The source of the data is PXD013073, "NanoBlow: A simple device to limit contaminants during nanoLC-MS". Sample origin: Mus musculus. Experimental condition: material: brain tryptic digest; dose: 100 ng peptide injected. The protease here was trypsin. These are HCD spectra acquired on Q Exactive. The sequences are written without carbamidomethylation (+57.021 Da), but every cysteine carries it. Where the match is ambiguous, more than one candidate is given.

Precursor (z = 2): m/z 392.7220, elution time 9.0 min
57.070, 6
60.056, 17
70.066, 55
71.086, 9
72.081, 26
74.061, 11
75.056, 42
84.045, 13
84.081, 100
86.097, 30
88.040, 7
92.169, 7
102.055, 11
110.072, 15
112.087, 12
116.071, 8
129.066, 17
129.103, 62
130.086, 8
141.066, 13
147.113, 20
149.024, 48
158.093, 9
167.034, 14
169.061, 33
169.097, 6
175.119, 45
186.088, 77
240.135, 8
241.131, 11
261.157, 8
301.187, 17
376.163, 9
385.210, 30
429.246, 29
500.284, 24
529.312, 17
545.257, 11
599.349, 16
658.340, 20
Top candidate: GQVAPANK, probability 0.99
Molecular formula: C33H57N11O11 | Theoretical neutral mass: 783.4239 Da | Share of listed intensity explained: 53% | Backbone bonds with an ion: 5 of 7 | Organism: Mus musculus | Measured neutral mass: 783.429 Da
Identified fragments:
- immonium K-NH3, 84.081
- b2, 186.088
- y1-H2O, 129.103
- immonium P, 70.066
- b2-NH3, 169.061
- y4, 429.246
- immonium V, 72.081
- y5, 500.284
- y1, 147.113
- y6, 599.349
- immonium Q-NH3, 84.045
- a2, 158.093
- y2, 261.157
- y1-NH3, 130.086
- internal APA, 240.135